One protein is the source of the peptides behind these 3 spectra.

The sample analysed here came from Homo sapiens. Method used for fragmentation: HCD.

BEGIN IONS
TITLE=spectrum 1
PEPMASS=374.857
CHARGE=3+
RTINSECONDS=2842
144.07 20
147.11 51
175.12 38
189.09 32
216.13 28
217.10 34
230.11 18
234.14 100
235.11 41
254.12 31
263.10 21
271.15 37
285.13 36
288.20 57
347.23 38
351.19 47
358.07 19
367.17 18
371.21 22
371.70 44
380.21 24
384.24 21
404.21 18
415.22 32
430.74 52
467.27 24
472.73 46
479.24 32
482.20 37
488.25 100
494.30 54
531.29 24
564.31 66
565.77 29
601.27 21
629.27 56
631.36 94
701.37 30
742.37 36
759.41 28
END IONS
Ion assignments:
* 147.11 = y1+ +K
* 234.14 = y2+ +S
* 347.23 = y3+ +I
* 494.30 = y4+ +F
* 631.36 = y5+ +H
* 759.41 = y6+ +Q
* 380.21 = y6++
* 430.74 = y7++ +T
* 488.25 = y8++ +D
* 263.10 = b2+ +FD
* 629.27 = b5+ +TQH
* 216.13 = y2-H2O+
* 371.21 = y6-H2O++
* 371.70 = y6-NH3++
* 479.24 = y8-H2O++
* 235.11 = a2+
* 601.27 = a5+
* 230.11 = int. TQ
* 285.13 = int. HF
* 367.17 = int. TQH
* 482.20 = int. DTQH
Peptide: FDTQHFISK (99%)

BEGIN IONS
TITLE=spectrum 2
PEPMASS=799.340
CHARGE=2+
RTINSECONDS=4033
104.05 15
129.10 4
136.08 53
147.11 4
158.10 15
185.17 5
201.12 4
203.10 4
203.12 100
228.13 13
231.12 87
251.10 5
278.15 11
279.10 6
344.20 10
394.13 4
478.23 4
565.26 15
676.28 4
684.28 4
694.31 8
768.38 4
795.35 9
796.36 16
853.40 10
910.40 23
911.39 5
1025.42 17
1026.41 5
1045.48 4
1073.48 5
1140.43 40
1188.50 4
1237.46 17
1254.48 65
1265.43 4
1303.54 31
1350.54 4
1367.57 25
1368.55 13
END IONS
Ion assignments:
* 147.11 = y1+ +K
* 278.15 = y2+ +M
* 478.23 = y4+ +AE
* 565.26 = y5+ +S
* 694.31 = y6+ +E
* 795.35 = y7+ +T
* 1025.42 = y9+ +DD
* 1140.43 = y10+ +N[Deamidated]
* 1254.48 = y11+ +N
* 1367.57 = y12+ +I
* 684.28 = y12++
* 231.12 = b2+ +MV
* 344.20 = b3+ +I
* 129.10 = y1-H2O+
* 1237.46 = y11-NH3+
* 1350.54 = y12-NH3+
* 203.12 = a2+
* 228.13 = int. IN
* 104.05 = immonium M
Peptide: MVINN[Deamidated]DDTESAEMK (98%)

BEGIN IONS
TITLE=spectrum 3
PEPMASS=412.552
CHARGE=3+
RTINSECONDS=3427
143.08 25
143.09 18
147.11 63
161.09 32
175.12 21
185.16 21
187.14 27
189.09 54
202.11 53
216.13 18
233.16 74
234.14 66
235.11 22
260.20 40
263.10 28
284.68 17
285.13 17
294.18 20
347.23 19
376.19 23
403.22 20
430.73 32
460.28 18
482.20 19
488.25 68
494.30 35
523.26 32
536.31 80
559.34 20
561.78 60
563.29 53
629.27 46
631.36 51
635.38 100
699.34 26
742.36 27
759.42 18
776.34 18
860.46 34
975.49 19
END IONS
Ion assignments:
* 147.11 = y1+ +K
* 234.14 = y2+ +S
* 347.23 = y3+ +I
* 494.30 = y4+ +F
* 631.36 = y5+ +H
* 759.42 = y6+ +Q
* 860.46 = y7+ +T
* 430.73 = y7++
* 975.49 = y8+ +D
* 488.25 = y8++
* 561.78 = y9++ +F
* 376.19 = b3+ +LFD
* 742.36 = b6+ +TQH
* 216.13 = y2-H2O+
* 233.16 = a2+
* 235.11 = int. FD-CO
* 263.10 = int. FD
* 285.13 = int. HF
* 482.20 = int. DTQH
Peptide: LFDTQHFISK (99%)

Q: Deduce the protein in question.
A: HEAT repeat-containing protein 1 (HEATR1, Q9H583).